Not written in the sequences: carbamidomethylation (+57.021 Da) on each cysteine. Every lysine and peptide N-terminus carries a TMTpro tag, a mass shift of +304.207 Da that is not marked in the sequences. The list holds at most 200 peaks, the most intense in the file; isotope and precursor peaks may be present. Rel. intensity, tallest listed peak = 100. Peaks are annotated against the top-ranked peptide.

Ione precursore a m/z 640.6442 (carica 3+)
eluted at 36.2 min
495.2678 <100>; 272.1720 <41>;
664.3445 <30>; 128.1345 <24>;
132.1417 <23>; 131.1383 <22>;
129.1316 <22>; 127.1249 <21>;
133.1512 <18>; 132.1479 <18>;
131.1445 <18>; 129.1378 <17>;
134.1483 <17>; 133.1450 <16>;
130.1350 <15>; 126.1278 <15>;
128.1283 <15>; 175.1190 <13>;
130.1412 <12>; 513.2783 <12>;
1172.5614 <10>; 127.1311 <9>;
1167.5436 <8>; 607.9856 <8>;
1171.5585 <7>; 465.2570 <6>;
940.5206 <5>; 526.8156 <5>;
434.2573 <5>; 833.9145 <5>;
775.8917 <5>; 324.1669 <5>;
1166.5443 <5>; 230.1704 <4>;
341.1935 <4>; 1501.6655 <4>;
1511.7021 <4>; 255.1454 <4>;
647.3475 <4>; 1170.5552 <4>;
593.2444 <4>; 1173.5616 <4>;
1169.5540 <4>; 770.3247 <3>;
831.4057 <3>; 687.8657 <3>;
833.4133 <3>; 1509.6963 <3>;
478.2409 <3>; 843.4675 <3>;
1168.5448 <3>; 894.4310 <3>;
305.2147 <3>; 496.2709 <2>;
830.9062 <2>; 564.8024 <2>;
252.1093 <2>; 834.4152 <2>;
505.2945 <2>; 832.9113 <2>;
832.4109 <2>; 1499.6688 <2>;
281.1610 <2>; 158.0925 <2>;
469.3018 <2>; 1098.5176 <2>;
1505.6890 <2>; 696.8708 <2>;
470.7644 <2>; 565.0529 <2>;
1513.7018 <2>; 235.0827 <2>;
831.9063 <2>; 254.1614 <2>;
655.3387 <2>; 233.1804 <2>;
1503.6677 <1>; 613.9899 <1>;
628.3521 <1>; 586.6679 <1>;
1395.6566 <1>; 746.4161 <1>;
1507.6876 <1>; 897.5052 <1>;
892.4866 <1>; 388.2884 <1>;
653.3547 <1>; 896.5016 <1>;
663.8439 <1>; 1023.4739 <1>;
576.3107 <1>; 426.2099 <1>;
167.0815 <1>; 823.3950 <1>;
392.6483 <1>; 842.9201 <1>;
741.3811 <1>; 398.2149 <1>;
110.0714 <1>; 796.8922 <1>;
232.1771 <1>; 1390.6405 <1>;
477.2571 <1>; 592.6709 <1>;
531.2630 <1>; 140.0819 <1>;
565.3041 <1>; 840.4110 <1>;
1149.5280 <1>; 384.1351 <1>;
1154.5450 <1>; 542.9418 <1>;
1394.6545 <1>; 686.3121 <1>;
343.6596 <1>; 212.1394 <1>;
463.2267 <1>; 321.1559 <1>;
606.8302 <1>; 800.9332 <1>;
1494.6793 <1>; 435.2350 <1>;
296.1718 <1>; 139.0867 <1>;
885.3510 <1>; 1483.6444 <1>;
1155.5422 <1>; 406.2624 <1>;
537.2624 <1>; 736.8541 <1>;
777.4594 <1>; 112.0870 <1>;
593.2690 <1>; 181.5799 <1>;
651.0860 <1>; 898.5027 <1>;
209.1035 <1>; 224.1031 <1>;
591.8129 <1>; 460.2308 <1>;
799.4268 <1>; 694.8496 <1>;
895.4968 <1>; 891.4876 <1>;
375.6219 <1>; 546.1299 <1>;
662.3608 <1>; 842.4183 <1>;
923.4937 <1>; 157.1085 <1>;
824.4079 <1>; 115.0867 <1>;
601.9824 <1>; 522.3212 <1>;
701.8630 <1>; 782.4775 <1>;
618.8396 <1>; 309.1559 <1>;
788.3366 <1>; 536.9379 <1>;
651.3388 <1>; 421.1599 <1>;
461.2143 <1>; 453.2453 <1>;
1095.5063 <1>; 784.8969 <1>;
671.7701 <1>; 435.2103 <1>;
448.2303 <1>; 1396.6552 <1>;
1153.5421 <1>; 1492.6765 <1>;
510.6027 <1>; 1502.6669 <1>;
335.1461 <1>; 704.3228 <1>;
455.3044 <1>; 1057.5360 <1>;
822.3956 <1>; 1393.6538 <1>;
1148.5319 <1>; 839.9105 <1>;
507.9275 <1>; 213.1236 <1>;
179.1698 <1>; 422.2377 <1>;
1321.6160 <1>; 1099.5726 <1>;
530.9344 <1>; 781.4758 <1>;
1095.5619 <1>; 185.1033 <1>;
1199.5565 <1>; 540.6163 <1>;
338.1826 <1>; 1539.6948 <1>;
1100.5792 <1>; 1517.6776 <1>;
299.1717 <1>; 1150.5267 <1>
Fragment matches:
175.1190 → y1
272.1720 → y2
593.2444 → y5
434.2573 → b1
505.2945 → b2
469.3018 → b3²⁺
526.8156 → b4²⁺
606.8302 → b5²⁺
664.3445 → b6²⁺
741.3811 → b8²⁺
157.1085 → y1-H2O
158.0925 → y1-NH3
254.1614 → y2-H2O
255.1454 → y2-NH3
341.1935 → y3-H3PO4
421.1599 → y3-H2O
398.2149 → y4-H3PO4
495.2678 → y5-H3PO4
770.3247 → y7-H3PO4
885.3510 → y8-H3PO4
694.8496 → y10-H3PO4²⁺
655.3387 → b6-H2O²⁺
775.8917 → b9-H3PO4²⁺
406.2624 → a1
607.9856 → prec-H3PO4³⁺
823.3950 → int KDCD
112.0870 → immonium R-NH3
305.2147 → tag ion
126.1278 → tag reporter
127.1249 → tag reporter
127.1311 → tag reporter
128.1283 → tag reporter
128.1345 → tag reporter
129.1316 → tag reporter
129.1378 → tag reporter
130.1350 → tag reporter
130.1412 → tag reporter
131.1383 → tag reporter
131.1445 → tag reporter
132.1417 → tag reporter
132.1479 → tag reporter
133.1450 → tag reporter
133.1512 → tag reporter
134.1483 → tag reporter
496.2709 → y5-H3PO4 isotope
Matches: {"EAKDCDPGS(+79.97)PR": "99%"}
PTMs: phosphorylation on S9 | Monoisotopic mass: 1918.9105 Da | Mass error: +0.1 ppm | Bond coverage: 9 of 10 | From protein: Vigilin (HDLBP, Q00341) | Protein positions: 936-946 | Organism: Homo sapiens | Order not shown by the fragments: P7-G8

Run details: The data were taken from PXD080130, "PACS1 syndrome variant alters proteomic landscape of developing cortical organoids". Species sampled: Homo sapiens. Conditions of this sample: material: cortical organoids. Protein digestion was performed with trypsin. Spectra were acquired by HCD fragmentation; the instrument was Orbitrap Fusion Lumos.